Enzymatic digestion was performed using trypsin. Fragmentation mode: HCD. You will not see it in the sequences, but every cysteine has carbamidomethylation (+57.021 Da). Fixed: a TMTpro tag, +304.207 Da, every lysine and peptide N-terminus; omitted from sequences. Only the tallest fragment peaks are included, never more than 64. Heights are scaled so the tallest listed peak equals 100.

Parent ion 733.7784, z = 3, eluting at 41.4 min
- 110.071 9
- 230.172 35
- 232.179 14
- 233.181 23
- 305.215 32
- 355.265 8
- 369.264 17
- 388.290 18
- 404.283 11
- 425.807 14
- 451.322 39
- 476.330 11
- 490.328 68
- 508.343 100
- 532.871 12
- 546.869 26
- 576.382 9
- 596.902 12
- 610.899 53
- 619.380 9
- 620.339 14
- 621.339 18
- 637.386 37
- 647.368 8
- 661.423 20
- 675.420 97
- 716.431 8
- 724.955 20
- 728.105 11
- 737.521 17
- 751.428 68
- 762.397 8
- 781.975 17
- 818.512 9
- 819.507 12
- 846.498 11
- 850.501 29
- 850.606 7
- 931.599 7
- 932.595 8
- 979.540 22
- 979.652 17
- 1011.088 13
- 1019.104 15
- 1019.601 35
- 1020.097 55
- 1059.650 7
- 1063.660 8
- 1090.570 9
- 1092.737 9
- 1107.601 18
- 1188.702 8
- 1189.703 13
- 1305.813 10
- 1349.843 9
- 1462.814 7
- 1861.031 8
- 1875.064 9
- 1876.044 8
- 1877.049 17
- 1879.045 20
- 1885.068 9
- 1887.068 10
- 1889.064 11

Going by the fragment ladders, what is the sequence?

Precursor: m/z 733.7784; charge: 3+; neutral mass: 2198.313 Da.

y series | from C-terminus | start H2O + H+ (19.018):
y1 451.322: +432.304 = K(+304.21)
y2 508.343: +57.021 = G
y3 637.386: +129.043 = E
y4 751.428: +114.042 = N
y5 850.501: +99.073 = V
y6 979.540: +129.039 = E
y7 1107.601: +128.061 = Q
y 1462.814: +355.213 = a gap of unknown composition
From the end of the y ladder to the whole peptide (MH+): 736.51 = K(+304.21) with the terminal +304.21

b fragments, read from the N-terminus, starting with one proton (1.007):
b1 737.521: +736.514 = K(+304.21) with the terminal +304.21
b2 850.606: +113.085 = L/I
b3 979.652: +129.046 = E
b4 1092.737: +113.085 = L/I
b6 1349.843: +257.106 = a gap consistent with A + W, or E + Q

The match is the peptide KIEIQEVNEGK. Its calculated mass is 2198.309 Da. Caveat: nothing in these steps tells L from I.

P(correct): 99%
Peaks accounted for: 508.34 -> y2, 675.42 -> b6 2+, 751.43 -> y4, 490.33 -> b3 2+, 610.90 -> b5 2+, 451.32 -> y1, 637.39 -> y3, 305.22 -> tag ion, 850.50 -> y5, 546.87 -> b4 2+, 979.54 -> y6, 724.96 -> b7 2+, 1107.60 -> y7, 737.52 -> b1, 781.98 -> b8 2+, 979.65 -> b3, 369.26 -> b1 2+, 425.81 -> b2 2+, 846.50 -> b9 2+, 728.11 -> p-NH3 3+, 619.38 -> y3-H2O, 1090.57 -> y7-NH3, 1349.84 -> b6, 1092.74 -> b4, 850.61 -> b2, 1462.81 -> y10